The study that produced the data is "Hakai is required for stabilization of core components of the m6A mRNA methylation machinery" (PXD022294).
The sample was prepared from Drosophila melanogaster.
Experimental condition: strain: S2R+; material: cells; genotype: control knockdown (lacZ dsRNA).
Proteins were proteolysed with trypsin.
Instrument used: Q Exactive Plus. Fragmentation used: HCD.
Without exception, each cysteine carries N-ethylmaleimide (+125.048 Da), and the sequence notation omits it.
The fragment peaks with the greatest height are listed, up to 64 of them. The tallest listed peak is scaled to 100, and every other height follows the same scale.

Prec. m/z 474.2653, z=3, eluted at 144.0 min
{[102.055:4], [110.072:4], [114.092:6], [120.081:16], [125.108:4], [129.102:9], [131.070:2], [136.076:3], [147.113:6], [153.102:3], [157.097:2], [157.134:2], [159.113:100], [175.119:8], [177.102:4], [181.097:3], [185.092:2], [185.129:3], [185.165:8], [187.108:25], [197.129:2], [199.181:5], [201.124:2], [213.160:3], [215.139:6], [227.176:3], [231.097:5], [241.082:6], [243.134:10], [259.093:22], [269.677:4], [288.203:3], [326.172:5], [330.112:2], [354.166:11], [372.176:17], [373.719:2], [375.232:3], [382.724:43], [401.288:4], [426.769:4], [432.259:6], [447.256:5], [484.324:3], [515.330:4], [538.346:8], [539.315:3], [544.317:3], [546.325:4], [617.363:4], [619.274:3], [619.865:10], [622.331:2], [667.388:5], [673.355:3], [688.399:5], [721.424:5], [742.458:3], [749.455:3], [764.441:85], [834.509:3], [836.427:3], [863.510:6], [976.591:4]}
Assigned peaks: 175.119 y1 +R, 288.203 y2 +L, 401.288 y3 +L, 538.346 y4 +H, 269.677 y4^2, 667.388 y5 +E, 764.441 y6 +P, 382.724 y6^2, 863.510 y7 +V, 432.259 y7^2, 976.591 y8 +L, 187.108 b2 +SV, 373.719 y6-H2O^2, 544.317 y9-H2O^2, 159.113 a2, 185.165 int. LV-CO, 197.129 int. VP, 199.181 int. LL-CO, 213.160 int. LV, 215.139 int. EL-CO, 227.176 int. LL, 231.097 int. EE-CO, 241.082 int. EE-H2O, 243.134 int. EL, 259.093 int. EE, 326.172 int. VPE, 354.166 int. EEL-H2O, 372.176 int. EEL, 102.055 imm(E), 110.072 imm(H)
Peptide call: SVEELVPEHLLR (99%)
Elemental formula: C63H105N17O20
Theoretical neutral mass: 1419.7722 Da
Share of listed intensity explained: 75%
Bonds covered: 9 of 11
Precursor neutral mass: 1419.774 Da
Residues the ladder does not order: S1-V2